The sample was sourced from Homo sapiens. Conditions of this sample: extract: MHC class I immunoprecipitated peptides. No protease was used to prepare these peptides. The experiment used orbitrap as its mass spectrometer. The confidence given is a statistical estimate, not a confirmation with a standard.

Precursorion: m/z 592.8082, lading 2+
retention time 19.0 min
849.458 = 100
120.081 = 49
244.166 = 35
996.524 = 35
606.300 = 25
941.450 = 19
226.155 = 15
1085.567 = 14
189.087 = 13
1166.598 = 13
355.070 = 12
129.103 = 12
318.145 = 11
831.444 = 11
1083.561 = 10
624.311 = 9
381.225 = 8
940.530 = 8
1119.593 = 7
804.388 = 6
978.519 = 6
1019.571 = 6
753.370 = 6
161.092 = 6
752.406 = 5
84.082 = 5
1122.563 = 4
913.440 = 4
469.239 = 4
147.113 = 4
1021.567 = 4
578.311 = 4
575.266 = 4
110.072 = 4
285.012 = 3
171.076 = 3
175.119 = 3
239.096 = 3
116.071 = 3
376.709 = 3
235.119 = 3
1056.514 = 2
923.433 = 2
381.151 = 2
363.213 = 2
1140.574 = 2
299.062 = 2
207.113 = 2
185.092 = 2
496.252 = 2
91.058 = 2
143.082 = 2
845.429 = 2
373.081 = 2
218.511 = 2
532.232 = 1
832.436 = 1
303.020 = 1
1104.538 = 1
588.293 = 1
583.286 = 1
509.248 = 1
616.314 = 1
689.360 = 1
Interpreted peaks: 147.11 y1+, 244.17 y2+, 381.23 y3+, 496.25 y4+, 624.31 y5+, 752.41 y6+, 376.71 y6++, 849.46 y7+, 996.52 y8+, 1083.56 y9+, 189.09 b2+, 689.36 b6+, 804.39 b7+, 941.45 b8+, 129.10 y1-H2O+, 226.16 y2-H2O+, 363.21 y3-H2O+, 606.30 y5-H2O+, 831.44 y7-H2O+, 832.44 y7-NH3+, 978.52 y8-H2O+, 171.08 b2-H2O+, 318.15 b3-H2O+, 923.43 b8-H2O+, 161.09 a2+, 235.12 internal-HP, 381.15 internal-QDH, 469.24 internal-PKQD, 509.25 internal-KQDH, 84.08 Imm-K-NH3, 110.07 Imm-H, 120.08 Imm-F
Rank 1: TSFPKQDHPK (confident)
Molecular formula: C53H81N15O16 | Calculated mass: 1183.5986 Da | Precursor mass error: +2.8 ppm | Share of listed intensity explained: 77% | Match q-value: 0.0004 | Organism: Homo sapiens | Measured neutral mass: 1183.602 Da